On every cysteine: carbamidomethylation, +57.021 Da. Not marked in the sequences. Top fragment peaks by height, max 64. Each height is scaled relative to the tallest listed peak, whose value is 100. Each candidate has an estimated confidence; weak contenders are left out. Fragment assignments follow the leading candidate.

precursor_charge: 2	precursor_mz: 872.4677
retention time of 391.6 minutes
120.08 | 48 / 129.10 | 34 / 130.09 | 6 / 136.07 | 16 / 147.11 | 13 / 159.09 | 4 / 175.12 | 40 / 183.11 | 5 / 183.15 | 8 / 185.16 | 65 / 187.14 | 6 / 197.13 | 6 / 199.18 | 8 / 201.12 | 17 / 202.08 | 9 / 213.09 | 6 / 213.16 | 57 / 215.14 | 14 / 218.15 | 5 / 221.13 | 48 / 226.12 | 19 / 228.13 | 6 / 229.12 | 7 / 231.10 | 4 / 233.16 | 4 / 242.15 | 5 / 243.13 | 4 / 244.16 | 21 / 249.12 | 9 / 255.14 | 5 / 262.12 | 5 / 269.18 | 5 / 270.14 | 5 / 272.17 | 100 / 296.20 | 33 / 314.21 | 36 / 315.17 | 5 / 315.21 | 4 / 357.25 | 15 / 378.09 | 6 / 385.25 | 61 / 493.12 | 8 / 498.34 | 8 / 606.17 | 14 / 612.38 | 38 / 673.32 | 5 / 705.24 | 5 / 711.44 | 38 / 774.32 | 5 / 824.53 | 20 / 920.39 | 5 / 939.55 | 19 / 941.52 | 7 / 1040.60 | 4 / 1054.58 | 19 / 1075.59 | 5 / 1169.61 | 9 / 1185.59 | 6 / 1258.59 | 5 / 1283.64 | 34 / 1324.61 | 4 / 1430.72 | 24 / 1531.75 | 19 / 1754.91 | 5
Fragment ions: 120.08 (immonium F); 175.12 (y1); 185.16 (a2); 187.14 (internal LT-28); 197.13 (internal LT-18); 201.12 (internal DI-28); 213.16 (b2); 215.14 (internal LT); 221.13 (internal TF-28); 228.13 (internal NI); 229.12 (internal DI); 249.12 (internal TF); 255.14 (y2-17); 262.12 (internal FN); 272.17 (y2); 296.20 (b3-18); 314.21 (b3); 385.25 (y3); 498.34 (y4); 612.38 (y5); 673.32 (b6-17); 711.44 (y6); 824.53 (y7); 920.39 (b8); 939.55 (y8); 1054.58 (y9); 1169.61 (y10); 1283.64 (y11); 1430.72 (y12); 1531.75 (y13)
Ranking:
1. VLTFNDDDIVNIIPR (prob. 0.99)
Chemical formula: C78H126N20O25 | Monoisotopic mass: 1742.9203 Da | Bond coverage: 13 of 14 | Protein match: Clu domain-containing protein (TRIADDRAFT_28748, B3S4I9) | Residues: 866-880 | Observed mass: 1742.921 Da | Order not shown by the fragments: V1-L2

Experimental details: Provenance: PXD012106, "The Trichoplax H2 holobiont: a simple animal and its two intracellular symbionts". Taxonomy: Trichoplax sp. H2. Sample conditions: material: whole animals. Proteolysis: trypsin. The mass spectrometer used was Q Exactive, with HCD as the fragmentation method.